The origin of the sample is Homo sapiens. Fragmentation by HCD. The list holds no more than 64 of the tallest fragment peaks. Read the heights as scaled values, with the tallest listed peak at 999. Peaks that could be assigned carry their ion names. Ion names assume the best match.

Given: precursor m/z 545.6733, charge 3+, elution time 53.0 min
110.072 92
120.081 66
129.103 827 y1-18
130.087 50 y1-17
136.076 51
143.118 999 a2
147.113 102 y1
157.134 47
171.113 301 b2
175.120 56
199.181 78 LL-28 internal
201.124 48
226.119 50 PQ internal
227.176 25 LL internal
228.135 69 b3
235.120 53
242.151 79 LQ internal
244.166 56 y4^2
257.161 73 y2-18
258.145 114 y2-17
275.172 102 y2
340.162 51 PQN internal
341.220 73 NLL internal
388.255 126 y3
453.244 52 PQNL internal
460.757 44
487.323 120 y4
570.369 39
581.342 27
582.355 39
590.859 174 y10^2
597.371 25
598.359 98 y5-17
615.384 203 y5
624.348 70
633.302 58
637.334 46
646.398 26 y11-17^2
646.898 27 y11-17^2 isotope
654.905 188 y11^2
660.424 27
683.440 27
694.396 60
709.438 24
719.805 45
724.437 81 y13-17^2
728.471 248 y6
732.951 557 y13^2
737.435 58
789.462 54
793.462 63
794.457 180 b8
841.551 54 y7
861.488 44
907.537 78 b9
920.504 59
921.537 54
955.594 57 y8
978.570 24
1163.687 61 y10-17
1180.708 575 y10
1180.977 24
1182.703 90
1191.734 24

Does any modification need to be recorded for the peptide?
No, nothing to report.

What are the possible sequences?
AVGVKPQNLLQVLQK
Confidence: 99%